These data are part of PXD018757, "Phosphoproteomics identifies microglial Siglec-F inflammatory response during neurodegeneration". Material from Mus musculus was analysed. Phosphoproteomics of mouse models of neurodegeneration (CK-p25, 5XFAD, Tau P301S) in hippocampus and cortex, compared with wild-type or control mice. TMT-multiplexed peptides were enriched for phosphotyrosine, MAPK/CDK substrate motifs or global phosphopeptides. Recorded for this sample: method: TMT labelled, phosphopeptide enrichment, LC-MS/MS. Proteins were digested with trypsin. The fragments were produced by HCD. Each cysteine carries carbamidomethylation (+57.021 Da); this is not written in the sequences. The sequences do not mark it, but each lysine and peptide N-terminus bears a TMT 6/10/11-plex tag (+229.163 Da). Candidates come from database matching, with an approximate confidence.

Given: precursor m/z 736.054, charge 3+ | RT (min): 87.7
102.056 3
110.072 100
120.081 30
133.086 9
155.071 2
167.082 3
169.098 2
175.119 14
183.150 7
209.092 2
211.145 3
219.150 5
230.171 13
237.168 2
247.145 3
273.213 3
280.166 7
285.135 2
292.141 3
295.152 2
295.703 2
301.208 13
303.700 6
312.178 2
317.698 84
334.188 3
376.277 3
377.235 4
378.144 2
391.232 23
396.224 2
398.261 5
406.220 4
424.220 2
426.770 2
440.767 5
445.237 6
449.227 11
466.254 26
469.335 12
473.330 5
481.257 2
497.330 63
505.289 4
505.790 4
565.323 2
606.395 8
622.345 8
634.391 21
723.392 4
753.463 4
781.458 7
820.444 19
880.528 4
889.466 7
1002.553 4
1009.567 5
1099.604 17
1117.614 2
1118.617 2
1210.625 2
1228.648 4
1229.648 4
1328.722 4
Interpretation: APVHFVEPLS[+79.9663]PTGVPGHR
Confidence: 99%
Modified residues: phosphorylation on S10; Explained intensity: 89%; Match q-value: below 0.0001; Taxon: Mus musculus
Peak annotations: immonium E = 102.056 | immonium H = 110.072 | immonium F = 120.081 | y(1) = 175.119 | internal PL-CO = 183.150 | internal PL = 211.145 | internal FV-CO = 219.150 | whole tag = 230.171 | internal FV = 247.145 | a(1) = 273.213 | internal HF = 285.135 | internal PGH = 292.141 | y(2)-NH3 = 295.152 | b(1) = 301.208 | y(2) = 312.178 | b(4)(2+) = 317.698 | internal PVH = 334.188 | internal PLS[+79.9663] = 378.144 | b(5)(2+) = 391.232 | b(2) = 398.261 | b(6)(2+) = 440.767 | y(9)-H3PO4(2+) = 445.237 | y(4)-NH3 = 449.227 | y(4) = 466.254 | a(3) = 469.335 | internal PVHF = 481.257 | b(3) = 497.330 | b(7)(2+) = 505.289 | b(7)(2+) iso1 = 505.790 | y(5) = 565.323 | a(4) = 606.395 | y(6) = 622.345 | b(4) = 634.391 | y(7) = 723.392 | a(5) = 753.463 | b(5) = 781.458 | y(8) = 820.444 | b(6) = 880.528 | y(9)-H3PO4 = 889.466 | y(10)-H3PO4 = 1002.553 | b(7) = 1009.567 | y(11)-H3PO4 = 1099.604 | y(12)-H3PO4 = 1228.648 | y(12)-H3PO4 iso1 = 1229.648